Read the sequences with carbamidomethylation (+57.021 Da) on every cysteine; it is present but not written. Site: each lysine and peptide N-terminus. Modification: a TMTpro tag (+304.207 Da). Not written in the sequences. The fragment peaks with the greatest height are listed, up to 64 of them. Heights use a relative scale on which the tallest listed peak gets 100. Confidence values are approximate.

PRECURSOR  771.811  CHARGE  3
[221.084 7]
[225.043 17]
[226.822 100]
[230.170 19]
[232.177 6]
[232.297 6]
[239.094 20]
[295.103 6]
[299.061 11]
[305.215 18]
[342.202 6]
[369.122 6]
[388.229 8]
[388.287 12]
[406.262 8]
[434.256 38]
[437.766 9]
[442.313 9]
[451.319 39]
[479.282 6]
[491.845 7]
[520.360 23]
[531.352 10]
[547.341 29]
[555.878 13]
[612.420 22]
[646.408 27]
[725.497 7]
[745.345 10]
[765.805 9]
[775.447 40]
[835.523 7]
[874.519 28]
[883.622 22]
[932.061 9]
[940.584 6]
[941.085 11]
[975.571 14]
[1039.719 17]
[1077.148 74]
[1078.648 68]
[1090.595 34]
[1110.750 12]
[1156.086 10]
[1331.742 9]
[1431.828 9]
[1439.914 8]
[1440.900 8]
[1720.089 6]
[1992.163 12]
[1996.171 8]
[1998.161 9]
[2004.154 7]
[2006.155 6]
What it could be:
- EIVEVTDLAGVKK - very strong, 99%
Calculated mass: 2312.4137 Da
Explained intensity: 48%
Species: Bdellovibrio bacteriovorus
Ion assignments:
[221.084 7] ?
[225.043 17] ?
[226.822 100] ?
[230.170 19] ?
[232.177 6] ?
[232.297 6] ?
[239.094 20] ?
[295.103 6] ?
[299.061 11] ?
[305.215 18] intact tag
[342.202 6] internal IVE
[369.122 6] ?
[388.229 8] ?
[388.287 12] ?
[406.262 8] a1
[434.256 38] b1
[437.766 9] ?
[442.313 9] y2 2+
[451.319 39] y1
[479.282 6] ?
[491.845 7] y3 2+
[520.360 23] y4 2+
[531.352 10] ?
[547.341 29] b2
[555.878 13] y5 2+
[612.420 22] y6 2+
[646.408 27] b3
[725.497 7] ?
[745.345 10] ?
[765.805 9] p-H2O 3+
[775.447 40] b4
[835.523 7] ?
[874.519 28] b5
[883.622 22] y2
[932.061 9] b12 2+
[940.584 6] y12 2+
[941.085 11] y12 2+ iso1
[975.571 14] b6
[1039.719 17] y4
[1077.148 74] ?
[1078.648 68] ?
[1090.595 34] b7
[1110.750 12] y5
[1156.086 10] ?
[1331.742 9] b10
[1431.828 9] ?
[1439.914 8] y8
[1440.900 8] ?
[1720.089 6] ?
[1992.163 12] ?
[1996.171 8] ?
[1998.161 9] ?
[2004.154 7] ?
[2006.155 6] ?

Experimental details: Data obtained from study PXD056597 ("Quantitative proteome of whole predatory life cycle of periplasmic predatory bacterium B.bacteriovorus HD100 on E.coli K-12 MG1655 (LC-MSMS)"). Sample species: Bdellovibrio bacteriovorus HD100. The sample: strain: HD100 and K-12 MG1655; material: cell pellet; genotype: wild type; medium: Ca/HEPES buffer. Digestion of the proteins employed trypsin. Tandem mass spectra were obtained on Orbitrap Fusion Lumos.